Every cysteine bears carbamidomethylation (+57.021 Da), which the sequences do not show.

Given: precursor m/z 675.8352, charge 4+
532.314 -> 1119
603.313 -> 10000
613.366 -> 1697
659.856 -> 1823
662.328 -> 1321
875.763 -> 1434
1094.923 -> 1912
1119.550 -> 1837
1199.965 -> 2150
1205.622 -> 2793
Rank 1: M(ox)EQSAAPQPPTMPLPYLPSSVEASR
Confidence: 0.30
Alternatives: MEQSAAPQPPTM(ox)PLPYLPSSVEASR (0.25); anything else (0.45)
The fragments leave the site open.
Neutral mass: 2699.312 Da
Assignments (first sequence): 1205.62 y11; 603.31 y11²⁺; 659.86 y12²⁺

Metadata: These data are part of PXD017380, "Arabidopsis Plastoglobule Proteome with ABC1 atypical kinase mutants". The specimen is from Arabidopsis thaliana. Sample conditions: strain: Col-0; time: 2.5 weeks growth; medium: soil, 16 hour photoperiod. The protein sample was treated with trypsin for digestion. Recorded on Q Exactive.